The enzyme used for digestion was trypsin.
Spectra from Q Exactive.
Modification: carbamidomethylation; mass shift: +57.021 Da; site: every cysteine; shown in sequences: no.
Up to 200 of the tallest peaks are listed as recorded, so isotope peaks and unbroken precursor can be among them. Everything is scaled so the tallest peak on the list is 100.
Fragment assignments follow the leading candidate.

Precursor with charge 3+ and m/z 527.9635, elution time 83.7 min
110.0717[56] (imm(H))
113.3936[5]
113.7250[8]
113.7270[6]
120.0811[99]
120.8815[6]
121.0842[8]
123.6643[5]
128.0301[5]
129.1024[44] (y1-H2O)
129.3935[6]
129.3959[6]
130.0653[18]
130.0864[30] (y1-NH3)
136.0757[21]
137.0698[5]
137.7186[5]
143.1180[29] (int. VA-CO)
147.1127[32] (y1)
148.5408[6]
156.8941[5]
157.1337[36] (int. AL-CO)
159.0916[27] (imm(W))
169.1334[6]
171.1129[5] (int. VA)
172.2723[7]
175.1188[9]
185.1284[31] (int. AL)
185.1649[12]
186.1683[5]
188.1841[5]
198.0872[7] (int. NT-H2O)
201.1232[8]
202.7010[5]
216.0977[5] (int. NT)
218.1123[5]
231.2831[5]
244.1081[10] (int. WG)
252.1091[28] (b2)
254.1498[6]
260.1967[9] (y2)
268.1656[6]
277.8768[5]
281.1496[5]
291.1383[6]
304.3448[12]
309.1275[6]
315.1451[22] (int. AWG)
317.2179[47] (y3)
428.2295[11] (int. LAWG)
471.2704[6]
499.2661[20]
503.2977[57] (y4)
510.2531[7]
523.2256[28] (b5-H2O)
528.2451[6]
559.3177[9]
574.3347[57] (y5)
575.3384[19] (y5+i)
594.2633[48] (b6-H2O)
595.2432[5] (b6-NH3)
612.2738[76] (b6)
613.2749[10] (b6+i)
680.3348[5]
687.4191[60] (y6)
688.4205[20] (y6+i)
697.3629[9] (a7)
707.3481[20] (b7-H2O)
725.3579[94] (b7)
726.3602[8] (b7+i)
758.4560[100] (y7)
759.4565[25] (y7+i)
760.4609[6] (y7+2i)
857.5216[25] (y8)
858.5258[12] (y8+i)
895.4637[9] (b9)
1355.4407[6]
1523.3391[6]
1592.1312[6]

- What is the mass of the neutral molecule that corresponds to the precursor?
  1580.869 Da = 3 × (m/z − 1.00728).

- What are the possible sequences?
  HNTTSALVALAWGIK (confidence 99%)

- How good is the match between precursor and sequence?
  With a calculated m/z of 527.9631, the error comes to +0.8 ppm.

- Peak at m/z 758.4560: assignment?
  mz=758.4560; ion=y7; description=the last 7 residues (ALAWGIK), charge 1+